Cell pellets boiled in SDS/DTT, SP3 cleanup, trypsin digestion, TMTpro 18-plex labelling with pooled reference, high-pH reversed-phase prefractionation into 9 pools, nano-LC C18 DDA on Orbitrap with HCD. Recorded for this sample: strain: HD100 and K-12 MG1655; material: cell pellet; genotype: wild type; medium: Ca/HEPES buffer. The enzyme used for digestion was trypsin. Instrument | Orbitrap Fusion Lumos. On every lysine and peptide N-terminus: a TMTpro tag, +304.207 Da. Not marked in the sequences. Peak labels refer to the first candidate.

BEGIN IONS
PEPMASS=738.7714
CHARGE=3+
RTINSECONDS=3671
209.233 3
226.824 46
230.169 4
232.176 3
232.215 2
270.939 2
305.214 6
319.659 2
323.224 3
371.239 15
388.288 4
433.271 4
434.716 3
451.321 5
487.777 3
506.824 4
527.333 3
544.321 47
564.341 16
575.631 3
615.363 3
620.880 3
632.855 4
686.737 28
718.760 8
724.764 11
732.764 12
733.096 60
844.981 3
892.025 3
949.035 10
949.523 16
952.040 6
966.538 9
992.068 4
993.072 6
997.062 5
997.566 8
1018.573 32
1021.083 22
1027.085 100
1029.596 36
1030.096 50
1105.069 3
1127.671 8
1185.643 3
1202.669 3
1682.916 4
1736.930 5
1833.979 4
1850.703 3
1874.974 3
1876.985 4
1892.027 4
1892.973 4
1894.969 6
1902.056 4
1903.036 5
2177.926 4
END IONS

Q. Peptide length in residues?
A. Peptide length = 13 residues.

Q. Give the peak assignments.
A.
371.239,y3
527.333,y4
487.777,y8^2
544.321,y9^2
1202.669,y10
433.271,b1
506.824,b3^2
1127.671,b4
564.341,b4^2
620.880,b5^2
1185.643,y10-NH3
732.764,precursor-H2O^3
733.096,precursor-NH3^3
305.214,intact tag

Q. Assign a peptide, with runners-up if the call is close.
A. QKFDLYANVRPVR
Est. probability: 99%

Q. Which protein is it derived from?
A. 3-isopropylmalate dehydrogenase (leuB, Q6MNJ0), residues 86 to 98.

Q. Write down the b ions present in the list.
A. b1, b3, b4 and b5.

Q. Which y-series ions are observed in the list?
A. y3, y4, y8, y9 and y10.

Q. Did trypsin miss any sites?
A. missed=1; after K2.